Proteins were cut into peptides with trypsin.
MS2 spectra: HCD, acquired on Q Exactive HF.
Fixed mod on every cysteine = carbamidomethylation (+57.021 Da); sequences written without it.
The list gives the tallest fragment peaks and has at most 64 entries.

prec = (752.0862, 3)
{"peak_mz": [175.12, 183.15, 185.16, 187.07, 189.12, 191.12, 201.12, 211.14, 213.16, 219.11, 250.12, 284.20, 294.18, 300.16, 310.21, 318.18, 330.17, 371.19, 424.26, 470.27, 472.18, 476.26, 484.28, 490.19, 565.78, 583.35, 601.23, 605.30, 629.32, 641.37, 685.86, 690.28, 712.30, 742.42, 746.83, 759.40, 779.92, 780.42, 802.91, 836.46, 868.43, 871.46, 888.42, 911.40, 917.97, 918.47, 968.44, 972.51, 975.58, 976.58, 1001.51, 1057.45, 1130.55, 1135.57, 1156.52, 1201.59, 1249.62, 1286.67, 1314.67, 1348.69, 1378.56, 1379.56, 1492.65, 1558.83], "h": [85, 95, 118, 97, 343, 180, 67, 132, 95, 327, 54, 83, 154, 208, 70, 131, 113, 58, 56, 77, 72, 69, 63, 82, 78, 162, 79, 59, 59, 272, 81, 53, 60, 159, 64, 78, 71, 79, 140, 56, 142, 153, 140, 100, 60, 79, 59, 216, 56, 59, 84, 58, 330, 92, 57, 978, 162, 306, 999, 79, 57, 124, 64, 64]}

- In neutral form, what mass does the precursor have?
  2253.237 Da, from (m/z − 1.00728) × 3.

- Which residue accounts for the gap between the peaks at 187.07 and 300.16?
  Delta = 113.09; match: leucine or isoleucine (L/I) (residue mass 113.08).

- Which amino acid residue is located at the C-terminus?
  R = arginine.

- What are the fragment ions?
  {"175.12": "y1 +R", "641.37": "y6", "742.42": "y7 +T", "871.46": "y8 +E", "972.51": "y9 +T", "1135.57": "y10 +Y", "1249.62": "y11 +N", "1348.69": "y12 +V", "1558.83": "y14 +PI", "779.92": "y14++", "836.46": "y15++ +L", "187.07": "b2 +GE", "300.16": "b3 +I", "484.28": "b5 +IA", "583.35": "b6 +V", "284.20": "internal IAV", "310.21": "internal VLP", "424.26": "internal PIVN", "780.42": "y14++ M+1"}

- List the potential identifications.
  GEIIAVLPIVNYTETPQAGLR
Match probability: 0.99

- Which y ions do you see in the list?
  y1, y6, y7, y8, y9, y10, y11, y12, y14 and y15.